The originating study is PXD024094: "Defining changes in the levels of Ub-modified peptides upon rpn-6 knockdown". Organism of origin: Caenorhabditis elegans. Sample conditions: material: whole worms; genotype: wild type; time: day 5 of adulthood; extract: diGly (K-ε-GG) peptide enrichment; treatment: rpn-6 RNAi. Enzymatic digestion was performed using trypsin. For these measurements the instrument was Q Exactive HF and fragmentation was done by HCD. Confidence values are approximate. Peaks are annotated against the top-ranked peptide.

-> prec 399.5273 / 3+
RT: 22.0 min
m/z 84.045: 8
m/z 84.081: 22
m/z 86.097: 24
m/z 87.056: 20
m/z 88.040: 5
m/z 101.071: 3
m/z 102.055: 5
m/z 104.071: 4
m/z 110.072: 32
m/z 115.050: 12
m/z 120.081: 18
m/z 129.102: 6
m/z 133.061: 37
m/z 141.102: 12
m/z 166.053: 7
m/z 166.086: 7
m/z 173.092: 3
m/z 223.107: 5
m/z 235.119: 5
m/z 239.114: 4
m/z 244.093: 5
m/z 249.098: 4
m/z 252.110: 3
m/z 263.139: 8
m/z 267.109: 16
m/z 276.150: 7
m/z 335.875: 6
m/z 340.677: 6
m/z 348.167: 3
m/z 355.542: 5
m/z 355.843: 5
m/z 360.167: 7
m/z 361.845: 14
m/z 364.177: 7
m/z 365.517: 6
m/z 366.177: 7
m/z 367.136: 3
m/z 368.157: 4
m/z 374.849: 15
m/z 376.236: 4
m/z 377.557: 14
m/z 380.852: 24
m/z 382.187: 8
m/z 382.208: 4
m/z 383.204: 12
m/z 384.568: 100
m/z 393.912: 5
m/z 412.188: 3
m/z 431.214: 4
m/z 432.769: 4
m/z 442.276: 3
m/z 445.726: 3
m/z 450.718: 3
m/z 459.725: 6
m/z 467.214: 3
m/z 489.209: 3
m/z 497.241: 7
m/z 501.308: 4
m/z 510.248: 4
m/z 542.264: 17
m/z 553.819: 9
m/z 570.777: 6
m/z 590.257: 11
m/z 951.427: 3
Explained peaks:
| m/z | ion |
|---|---|
| 133.061 | y1+ |
| 110.072 | immonium H |
| 86.097 | immonium L/I |
| 87.056 | immonium N |
| 115.050 | y1-H2O+ |
| 84.045 | immonium Q-NH3 |
| 88.040 | immonium D |
| 412.188 | b6++ |
| 101.071 | immonium Q |
| 951.427 | b7+ |
| 467.214 | b7-H2O++ |
| 252.110 | b2+ |
| 367.136 | b3+ |
Suggested sequence: HNDK[+114.0429]VDQIN
Confidence in the match: possible, 45%
Precursor neutral mass: 1195.560 Da